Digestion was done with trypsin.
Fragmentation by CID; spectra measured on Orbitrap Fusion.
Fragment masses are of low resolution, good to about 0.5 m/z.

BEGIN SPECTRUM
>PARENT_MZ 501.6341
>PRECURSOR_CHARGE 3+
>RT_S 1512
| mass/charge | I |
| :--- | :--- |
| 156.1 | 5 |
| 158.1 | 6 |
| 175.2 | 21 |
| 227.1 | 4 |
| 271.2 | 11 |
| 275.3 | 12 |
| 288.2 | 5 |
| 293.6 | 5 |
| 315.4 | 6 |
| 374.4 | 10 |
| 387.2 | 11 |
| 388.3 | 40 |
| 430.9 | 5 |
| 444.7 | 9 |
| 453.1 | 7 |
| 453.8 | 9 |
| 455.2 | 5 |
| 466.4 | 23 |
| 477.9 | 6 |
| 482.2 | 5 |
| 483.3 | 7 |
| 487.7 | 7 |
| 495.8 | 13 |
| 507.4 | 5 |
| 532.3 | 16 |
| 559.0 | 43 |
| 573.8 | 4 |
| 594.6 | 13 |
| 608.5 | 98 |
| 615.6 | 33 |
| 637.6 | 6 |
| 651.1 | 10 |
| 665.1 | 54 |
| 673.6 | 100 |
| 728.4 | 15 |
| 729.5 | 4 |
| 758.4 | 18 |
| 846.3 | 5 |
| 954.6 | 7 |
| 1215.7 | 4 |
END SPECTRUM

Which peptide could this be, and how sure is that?
(tmt)-YRPELDLVLR (almost certain)

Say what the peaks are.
{"175.2": "y1", "288.2": "y2", "387.2": "y3", "728.4": "y6", "954.6": "y8", "477.9": "y8²⁺", "275.3": "b2²⁺", "388.3": "b4²⁺", "444.7": "b5²⁺", "559.0": "b7²⁺", "1215.7": "b8", "608.5": "b8²⁺", "665.1": "b9²⁺", "158.1": "y1-NH3", "271.2": "y2-NH3", "483.3": "y4-NH3", "532.3": "b2-NH3", "758.4": "b4-NH3", "495.8": "precursor-H2O³⁺", "729.5": "y6+i"}

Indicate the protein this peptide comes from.
ATP-binding cassette sub-family C member 2 (ABCC2, Q92887), residues 1309 to 1318.